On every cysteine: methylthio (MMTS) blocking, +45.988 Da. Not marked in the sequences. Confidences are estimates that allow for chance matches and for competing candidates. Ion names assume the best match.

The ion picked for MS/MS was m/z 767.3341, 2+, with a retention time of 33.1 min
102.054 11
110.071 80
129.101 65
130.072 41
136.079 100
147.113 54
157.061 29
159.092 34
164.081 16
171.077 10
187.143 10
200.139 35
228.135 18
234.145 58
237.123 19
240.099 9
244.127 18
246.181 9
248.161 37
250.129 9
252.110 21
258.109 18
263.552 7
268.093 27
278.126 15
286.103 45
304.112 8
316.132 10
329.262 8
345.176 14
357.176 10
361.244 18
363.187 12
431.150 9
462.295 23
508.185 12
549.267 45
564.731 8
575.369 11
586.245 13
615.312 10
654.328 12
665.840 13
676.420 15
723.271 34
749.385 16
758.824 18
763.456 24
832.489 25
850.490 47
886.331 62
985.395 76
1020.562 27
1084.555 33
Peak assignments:
  147.113 y1
  234.145 y2
  363.187 y3
  549.267 y4
  164.081 b1
  278.126 b2
  508.185 b4
  723.271 b6
  886.331 b7
  985.395 b8
  586.245 b9²⁺
  129.101 y1-H2O
  345.176 y3-H2O
  250.129 a2
  758.824 precursor-NH3²⁺
  102.054 imm. E
  110.071 imm. H
  159.092 imm. W
Top candidate: (+26)-HNDDSQYVWESK - very likely
PTMs: an acetaldehyde adduct on the N-terminus; Explained intensity: 45%; Bond coverage: 9 of 11; Order not fixed by the main ion series: S5-Q6

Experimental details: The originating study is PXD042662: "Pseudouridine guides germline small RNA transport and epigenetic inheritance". The sample originates from Arabidopsis thaliana. The study asks whether pseudouridine marks inherited germline small RNAs in Arabidopsis and mouse. This proteomics part immunoprecipitates GFP-tagged NHP2, a cofactor of the pseudouridine synthase DKC1, from Arabidopsis plants and compares it with control immunoprecipitations from wild-type Col-0 plants to find interacting proteins such as Argonautes. The sample: extract: anti-GFP immunoprecipitation. For digestion, trypsin was used. The measurements were made on Orbitrap Exploris 480.